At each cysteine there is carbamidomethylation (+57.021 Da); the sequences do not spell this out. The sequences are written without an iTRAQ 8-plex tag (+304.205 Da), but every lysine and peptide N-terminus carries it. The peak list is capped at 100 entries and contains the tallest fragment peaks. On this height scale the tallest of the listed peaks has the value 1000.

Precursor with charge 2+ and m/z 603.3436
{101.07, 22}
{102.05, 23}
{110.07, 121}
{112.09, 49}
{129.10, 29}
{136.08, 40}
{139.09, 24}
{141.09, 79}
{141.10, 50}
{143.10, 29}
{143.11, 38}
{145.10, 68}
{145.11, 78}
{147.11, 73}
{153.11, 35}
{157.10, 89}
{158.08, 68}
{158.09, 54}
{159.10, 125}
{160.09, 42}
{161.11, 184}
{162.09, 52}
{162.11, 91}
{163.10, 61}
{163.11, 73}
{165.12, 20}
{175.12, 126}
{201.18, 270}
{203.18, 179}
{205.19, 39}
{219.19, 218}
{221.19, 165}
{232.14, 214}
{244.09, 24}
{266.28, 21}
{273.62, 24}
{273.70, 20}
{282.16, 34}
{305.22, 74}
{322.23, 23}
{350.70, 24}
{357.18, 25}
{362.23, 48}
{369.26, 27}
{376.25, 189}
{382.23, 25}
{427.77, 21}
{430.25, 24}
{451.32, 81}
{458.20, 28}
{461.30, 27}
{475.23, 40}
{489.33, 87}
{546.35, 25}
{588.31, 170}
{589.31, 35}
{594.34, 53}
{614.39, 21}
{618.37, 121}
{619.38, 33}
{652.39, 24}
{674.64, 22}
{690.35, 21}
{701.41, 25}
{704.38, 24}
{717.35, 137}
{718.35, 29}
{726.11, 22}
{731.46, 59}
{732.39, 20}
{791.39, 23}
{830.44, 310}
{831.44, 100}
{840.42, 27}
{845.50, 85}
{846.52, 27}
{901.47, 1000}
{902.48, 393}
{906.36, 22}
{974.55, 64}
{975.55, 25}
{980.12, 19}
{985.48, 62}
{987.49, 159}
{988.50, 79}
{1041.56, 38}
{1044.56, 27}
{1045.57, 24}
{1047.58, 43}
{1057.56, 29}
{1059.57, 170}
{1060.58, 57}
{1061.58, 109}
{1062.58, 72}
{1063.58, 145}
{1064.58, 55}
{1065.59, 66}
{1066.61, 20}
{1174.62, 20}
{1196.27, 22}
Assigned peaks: no ion series assigned
Peptide: not identified
Measured neutral mass: 1204.673 Da

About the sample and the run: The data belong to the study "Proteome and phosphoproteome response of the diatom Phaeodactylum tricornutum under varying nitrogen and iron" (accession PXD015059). The biological material was derived from Phaeodactylum tricornutum. Conditions of this sample: material: cells; fraction: fraction 1. Mass spectrometer used: LTQ Orbitrap Velos. The fragment scans are low resolution (about ±0.5 m/z).